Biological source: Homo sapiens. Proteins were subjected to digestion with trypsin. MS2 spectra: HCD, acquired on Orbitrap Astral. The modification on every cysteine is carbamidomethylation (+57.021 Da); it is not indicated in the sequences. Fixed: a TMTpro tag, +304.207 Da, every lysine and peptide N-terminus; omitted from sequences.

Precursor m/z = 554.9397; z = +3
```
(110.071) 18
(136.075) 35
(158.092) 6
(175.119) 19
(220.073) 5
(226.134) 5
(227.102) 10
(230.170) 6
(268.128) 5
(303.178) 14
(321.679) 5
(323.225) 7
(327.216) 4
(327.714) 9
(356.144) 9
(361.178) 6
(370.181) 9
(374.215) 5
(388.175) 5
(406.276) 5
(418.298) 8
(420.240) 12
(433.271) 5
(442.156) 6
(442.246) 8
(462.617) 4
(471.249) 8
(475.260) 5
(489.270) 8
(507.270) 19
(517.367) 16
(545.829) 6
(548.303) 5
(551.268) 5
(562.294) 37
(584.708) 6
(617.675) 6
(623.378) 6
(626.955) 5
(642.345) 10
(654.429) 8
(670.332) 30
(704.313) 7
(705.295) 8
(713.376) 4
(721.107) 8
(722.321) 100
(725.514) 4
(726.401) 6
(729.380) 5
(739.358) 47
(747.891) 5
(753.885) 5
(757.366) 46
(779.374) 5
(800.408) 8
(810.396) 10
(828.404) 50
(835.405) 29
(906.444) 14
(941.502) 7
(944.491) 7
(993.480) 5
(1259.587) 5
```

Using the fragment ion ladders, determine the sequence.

At charge 3+, a precursor m/z of 554.9397 gives a neutral mass of 1661.797 Da.

The y ladder begins at 19.018 (water plus a proton) and is read from the C-terminus:
y1 175.119: +156.101 = R
y2 303.178: +128.059 = Q
y3 374.215: +71.037 = A
y4 475.260: +101.045 = T
y5 562.294: +87.034 = S
y6 722.321: +160.027 = C(+57.02)
y7 835.405: +113.084 = L/I
y8 906.444: +71.039 = A
y9 993.480: +87.036 = S
Last y ion to whole peptide (MH+): 669.32 = unidentified residues

b ions in order from the N-terminus, measured from a proton (1.007):
b1 420.240: +419.233 = D with the terminal +304.21
b2 507.270: +87.030 = S
b3 670.332: +163.062 = Y
b4 757.366: +87.034 = S
b5 828.404: +71.038 = A
b6 941.502: +113.098 = L/I

The matched peptide is DSYSAICSTAQR, calculated mass 1661.800 Da. The mass differences alone cannot distinguish L from I.

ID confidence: 99%
Fragment assignments:
- 136.08: immonium Y
- 158.09: y1-NH3+
- 175.12: y1+
- 303.18: y2+
- 374.22: y3+
- 420.24: b1+
- 475.26: y4+
- 489.27: b2-H2O+
- 507.27: b2+
- 562.29: y5+
- 642.35: a3+
- 670.33: b3+
- 704.31: y6-H2O+
- 705.30: y6-NH3+
- 722.32: y6+
- 739.36: b4-H2O+
- 757.37: b4+
- 800.41: a5+
- 810.40: b5-H2O+
- 828.40: b5+
- 835.41: y7+
- 906.44: y8+
- 941.50: b6+
- 993.48: y9+